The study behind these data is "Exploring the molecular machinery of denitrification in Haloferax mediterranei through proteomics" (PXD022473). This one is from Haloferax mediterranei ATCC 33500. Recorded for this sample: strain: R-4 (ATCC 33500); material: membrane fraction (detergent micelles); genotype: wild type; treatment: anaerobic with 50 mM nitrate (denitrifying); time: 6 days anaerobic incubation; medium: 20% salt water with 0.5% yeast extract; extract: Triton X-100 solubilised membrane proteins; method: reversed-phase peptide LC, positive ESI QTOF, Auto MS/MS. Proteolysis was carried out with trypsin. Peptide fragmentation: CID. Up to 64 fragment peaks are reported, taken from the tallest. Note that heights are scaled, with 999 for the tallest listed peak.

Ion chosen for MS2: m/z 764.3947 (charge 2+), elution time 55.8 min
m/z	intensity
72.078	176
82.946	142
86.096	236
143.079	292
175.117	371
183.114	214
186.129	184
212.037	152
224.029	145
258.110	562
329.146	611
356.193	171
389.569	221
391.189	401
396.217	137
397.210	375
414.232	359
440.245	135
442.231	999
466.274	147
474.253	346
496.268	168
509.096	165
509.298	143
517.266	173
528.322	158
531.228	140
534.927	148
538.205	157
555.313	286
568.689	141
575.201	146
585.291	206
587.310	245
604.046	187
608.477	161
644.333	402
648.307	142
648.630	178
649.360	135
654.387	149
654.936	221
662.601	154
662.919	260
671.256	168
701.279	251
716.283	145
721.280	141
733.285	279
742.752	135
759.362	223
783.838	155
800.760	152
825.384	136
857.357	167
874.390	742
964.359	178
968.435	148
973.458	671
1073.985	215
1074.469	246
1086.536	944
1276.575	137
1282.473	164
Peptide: AADAILVDDGPVTDR
P(correct): 90%
PTMs: none
Elemental formula: C64H106N18O25
Monoisotopic mass: 1526.7577 Da
Bonds covered: 10 of 14
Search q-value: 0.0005
Protein: Triphosphoribosyl-dephospho-CoA synthase (citG, I3R7F6)
Location: 194-208
Species: Haloferax mediterranei
Stretches of unproven order: A1-D3, P11-V12, T13-D14
Fragment ions: immonium V 72.078 | immonium L/I 86.096 | y1 175.117 | b3 258.110 | b4 329.146 | y3 391.189 | a5 414.232 | b5 442.231 | b6 555.313 | y5 587.310 | y6 644.333 | b7 654.387 | y7 759.362 | y8-NH3 857.357 | y8 874.390 | y9 973.458 | y10 1086.536